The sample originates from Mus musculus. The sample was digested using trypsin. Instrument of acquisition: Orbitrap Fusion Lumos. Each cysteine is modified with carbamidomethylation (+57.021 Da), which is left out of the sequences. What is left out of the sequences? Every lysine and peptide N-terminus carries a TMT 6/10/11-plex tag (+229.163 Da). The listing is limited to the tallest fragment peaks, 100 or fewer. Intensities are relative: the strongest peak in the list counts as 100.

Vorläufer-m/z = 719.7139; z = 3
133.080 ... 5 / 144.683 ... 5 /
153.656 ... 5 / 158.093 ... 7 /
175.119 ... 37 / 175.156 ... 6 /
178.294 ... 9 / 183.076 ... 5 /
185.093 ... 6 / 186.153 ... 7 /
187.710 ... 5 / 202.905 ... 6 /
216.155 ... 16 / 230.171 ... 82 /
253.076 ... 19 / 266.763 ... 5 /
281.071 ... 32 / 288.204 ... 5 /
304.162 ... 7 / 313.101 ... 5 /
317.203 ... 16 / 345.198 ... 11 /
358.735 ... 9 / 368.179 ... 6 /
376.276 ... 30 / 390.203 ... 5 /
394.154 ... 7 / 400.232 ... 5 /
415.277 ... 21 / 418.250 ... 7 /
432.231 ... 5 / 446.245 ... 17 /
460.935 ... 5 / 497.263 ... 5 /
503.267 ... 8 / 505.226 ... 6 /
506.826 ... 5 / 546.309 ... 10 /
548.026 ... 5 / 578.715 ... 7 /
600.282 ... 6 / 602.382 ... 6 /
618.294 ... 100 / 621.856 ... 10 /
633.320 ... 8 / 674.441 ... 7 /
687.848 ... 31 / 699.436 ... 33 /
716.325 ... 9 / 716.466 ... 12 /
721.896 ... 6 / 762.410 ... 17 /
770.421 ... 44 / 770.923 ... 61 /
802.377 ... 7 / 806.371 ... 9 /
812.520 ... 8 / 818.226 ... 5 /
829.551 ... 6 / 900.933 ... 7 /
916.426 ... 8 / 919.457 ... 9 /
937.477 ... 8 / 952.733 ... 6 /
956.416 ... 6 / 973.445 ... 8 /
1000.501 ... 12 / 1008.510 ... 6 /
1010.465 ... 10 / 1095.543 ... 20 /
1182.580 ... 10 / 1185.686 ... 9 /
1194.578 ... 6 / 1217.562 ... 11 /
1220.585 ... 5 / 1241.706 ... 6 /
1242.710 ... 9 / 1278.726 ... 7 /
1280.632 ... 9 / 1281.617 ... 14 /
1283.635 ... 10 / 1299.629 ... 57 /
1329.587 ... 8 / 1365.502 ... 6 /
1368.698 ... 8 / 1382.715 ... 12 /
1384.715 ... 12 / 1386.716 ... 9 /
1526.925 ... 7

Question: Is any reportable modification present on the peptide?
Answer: None.

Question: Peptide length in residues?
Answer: 16 amino acid residues.

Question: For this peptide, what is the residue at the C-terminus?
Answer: That is lysine (K).

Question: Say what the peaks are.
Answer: y1 +K (376.276); y4 +PSR (716.466); y4²⁺ (358.735); y5 +L (829.551); y5²⁺ (415.277); y9 (1241.706); y11²⁺ +SN (721.896); y12²⁺ +P (770.421); b1 +S (317.203); b2 +E (446.245); b3 +G (503.267); b4 +D (618.294); b6 +PS (802.377); b7 +N (916.426); b8 +G (973.445); y3-NH3 (602.382); y4-NH3 (699.436); y5-NH3 (812.520); b4-H2O (600.282); b8-NH3 (956.416); a2 (418.250); cleaved tag (230.171); y12²⁺+i (770.923); y9+i (1242.710)

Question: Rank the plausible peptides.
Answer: SEGDPSNGPEELPSRK
How sure: firm, 99%

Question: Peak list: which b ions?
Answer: b1, b2, b3, b4, b6, b7 and b8.